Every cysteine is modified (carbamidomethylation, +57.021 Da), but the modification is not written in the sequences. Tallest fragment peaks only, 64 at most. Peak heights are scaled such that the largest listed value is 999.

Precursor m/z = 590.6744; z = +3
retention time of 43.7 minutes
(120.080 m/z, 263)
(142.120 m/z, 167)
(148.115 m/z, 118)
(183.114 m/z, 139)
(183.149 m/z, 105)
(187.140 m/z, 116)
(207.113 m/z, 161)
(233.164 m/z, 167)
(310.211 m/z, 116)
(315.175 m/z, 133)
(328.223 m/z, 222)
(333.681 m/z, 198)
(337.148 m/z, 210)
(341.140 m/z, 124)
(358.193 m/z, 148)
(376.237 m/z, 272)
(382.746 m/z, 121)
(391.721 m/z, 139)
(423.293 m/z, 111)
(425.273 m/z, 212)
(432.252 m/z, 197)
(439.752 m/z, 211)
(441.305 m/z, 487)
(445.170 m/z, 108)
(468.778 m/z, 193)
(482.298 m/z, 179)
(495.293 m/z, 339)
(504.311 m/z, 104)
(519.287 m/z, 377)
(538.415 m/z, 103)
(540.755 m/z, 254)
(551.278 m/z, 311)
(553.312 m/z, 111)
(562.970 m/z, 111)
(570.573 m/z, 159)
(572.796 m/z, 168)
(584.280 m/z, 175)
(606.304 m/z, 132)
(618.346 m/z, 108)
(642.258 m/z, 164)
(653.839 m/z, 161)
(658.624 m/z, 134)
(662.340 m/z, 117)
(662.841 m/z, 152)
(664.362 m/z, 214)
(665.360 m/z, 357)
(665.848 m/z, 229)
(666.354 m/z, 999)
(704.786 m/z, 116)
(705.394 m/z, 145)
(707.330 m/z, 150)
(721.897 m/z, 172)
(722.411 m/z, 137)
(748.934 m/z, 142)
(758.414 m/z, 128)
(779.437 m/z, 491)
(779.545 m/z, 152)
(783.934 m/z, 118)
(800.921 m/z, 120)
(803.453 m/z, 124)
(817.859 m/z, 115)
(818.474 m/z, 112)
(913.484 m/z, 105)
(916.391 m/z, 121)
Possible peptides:
#1 LTIIPQDPILFSGSLR (0.90)
Mods: none
Calculated mass: 1769.0087 Da
Mass error: -4.1 ppm
From protein: ATP-binding cassette sub-family C member 2 (ABCC2, Q92887)
Location: 1377-1392
Precursor neutral mass: 1769.001 Da
Order not shown by the fragments: L1-I3, P5-D7, P8-I9, G13-R16
Labelled peaks:
(120.080 m/z, 263) = imm. F
(142.120 m/z, 167) = unknown
(148.115 m/z, 118) = unknown
(183.114 m/z, 139) = unknown
(183.149 m/z, 105) = unknown
(187.140 m/z, 116) = unknown
(207.113 m/z, 161) = unknown
(233.164 m/z, 167) = unknown
(310.211 m/z, 116) = b3-H2O
(315.175 m/z, 133) = unknown
(328.223 m/z, 222) = b3
(333.681 m/z, 198) = y6^2
(337.148 m/z, 210) = unknown
(341.140 m/z, 124) = unknown
(358.193 m/z, 148) = unknown
(376.237 m/z, 272) = unknown
(382.746 m/z, 121) = unknown
(391.721 m/z, 139) = unknown
(423.293 m/z, 111) = b4-H2O
(425.273 m/z, 212) = TIIP internal
(432.252 m/z, 197) = y4
(439.752 m/z, 211) = unknown
(441.305 m/z, 487) = b4
(445.170 m/z, 108) = unknown
(468.778 m/z, 193) = unknown
(482.298 m/z, 179) = unknown
(495.293 m/z, 339) = y9^2
(504.311 m/z, 104) = unknown
(519.287 m/z, 377) = y5
(538.415 m/z, 103) = unknown
(540.755 m/z, 254) = unknown
(551.278 m/z, 311) = PQDPI internal
(553.312 m/z, 111) = unknown
(562.970 m/z, 111) = unknown
(570.573 m/z, 159) = unknown
(572.796 m/z, 168) = unknown
(584.280 m/z, 175) = unknown
(606.304 m/z, 132) = unknown
(618.346 m/z, 108) = unknown
(642.258 m/z, 164) = unknown
(653.839 m/z, 161) = unknown
(658.624 m/z, 134) = unknown
(662.340 m/z, 117) = unknown
(662.841 m/z, 152) = unknown
(664.362 m/z, 214) = PQDPIL internal
(665.360 m/z, 357) = y12^2
(665.848 m/z, 229) = unknown
(666.354 m/z, 999) = y6
(704.786 m/z, 116) = unknown
(705.394 m/z, 145) = unknown
(707.330 m/z, 150) = unknown
(721.897 m/z, 172) = y13^2
(722.411 m/z, 137) = unknown
(748.934 m/z, 142) = unknown
(758.414 m/z, 128) = unknown
(779.437 m/z, 491) = y7
(779.545 m/z, 152) = unknown
(783.934 m/z, 118) = unknown
(800.921 m/z, 120) = unknown
(803.453 m/z, 124) = unknown
(817.859 m/z, 115) = unknown
(818.474 m/z, 112) = unknown
(913.484 m/z, 105) = unknown
(916.391 m/z, 121) = unknown

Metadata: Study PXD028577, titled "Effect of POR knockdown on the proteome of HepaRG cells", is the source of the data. The origin of the sample is Homo sapiens. Proteomic effects of CRISPR/Cas9-mediated POR knockdown in the human hepatic cell line HepaRG were studied. Two independent POR knockdown lines were compared with a vector control line using label-free LC-MS/MS, with three biological replicates each. Recorded for this sample: strain: HepaRG; material: differentiated HepaRG cells. The peptides result from digestion with trypsin. What were the spectra measured on? 6550 iFunnel Q-TOF LC/MS.